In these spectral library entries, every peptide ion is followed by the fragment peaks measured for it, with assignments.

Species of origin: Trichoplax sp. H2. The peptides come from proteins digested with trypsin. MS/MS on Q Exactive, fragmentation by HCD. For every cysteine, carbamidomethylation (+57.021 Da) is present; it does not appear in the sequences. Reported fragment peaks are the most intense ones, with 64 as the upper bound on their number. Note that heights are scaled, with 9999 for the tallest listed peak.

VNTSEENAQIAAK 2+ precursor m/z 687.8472
96.754 [1051] 96.760 [1748] 102.435 [893] 125.221 [769] 129.102 [4645][y1-18] 130.086 [861][y1-17] 145.161 [895] 147.113 [5783][y1]
169.097 [3529] 171.076 [1258] 186.124 [1573][a2] 197.092 [4152][b2-17] 214.118 [9999][b2] 215.124 [792][b2 isotope] 217.080 [932][int(SE)] 218.149 [4191][y2]
285.155 [1611] 289.186 [6099][y3] 293.606 [851] 315.167 [3787][b3] 384.186 [873][b4-18] 402.271 [1081][y4] 429.188 [1265] 443.240 [1063]
525.248 [1277] 601.368 [1661][y6] 715.409 [1560][y7] 844.446 [3752][y8] 973.488 [3706][y9] 1060.508 [4683][y10] 1161.563 [4687][y11]
Reliability: near certain, 99%

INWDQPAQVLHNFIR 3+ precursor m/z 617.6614
129.102 [3906] 130.064 [3586] 130.085 [828] 132.080 [1407] 133.060 [969] 136.075 [1355] 141.101 [2090][int(PA-28)] 143.117 [811]
147.112 [1229] 159.091 [8178][imm W] 169.075 [837] 169.096 [1183][int(PA)] 170.059 [1532] 175.118 [4372][y1] 183.112 [4824] 187.107 [865]
197.127 [856] 199.179 [1175] 200.101 [1017][int(AQ)] 200.138 [2184][a2] 211.106 [3571][b2-17] 228.133 [8227][b2] 233.163 [1161] 244.091 [1931][int(DQ)]
260.195 [788] 273.133 [3095][int(NW-28)] 284.101 [872] 285.084 [1337] 288.201 [2088][y2] 297.154 [5073][int(QPA)] 301.127 [2269][int(NW)] 302.109 [1792][int(WD)]
319.138 [920] 343.688 [1218][y5^2+] 388.227 [965] 396.222 [1551][int(PAQV)] 408.183 [886] 413.143 [1085] 416.153 [1115][int(NWD)] 430.169 [1379][int(WDQ)]
435.269 [1545][y3] 504.789 [1100] 505.282 [1719][y8-17^2+] 512.202 [903] 513.792 [904][y8^2+] 514.296 [1232] 526.091 [781] 536.272 [1244]
549.311 [5278][y4] 589.323 [838][y10-17^2+] 597.837 [9999][y10^2+] 627.377 [1214] 652.861 [4035] 653.355 [7055][y11-17^2+] 686.368 [6957][y5] 719.382 [2734][y12^2+]
799.453 [6484][y6] 803.899 [1324][y13-17^2+] 812.419 [2153][y13^2+] 817.415 [801] 898.519 [4509][y7] 1026.581 [2457][y8] 1097.615 [1933][y9] 1194.667 [7016][y10]
Reliability: near certain, 99%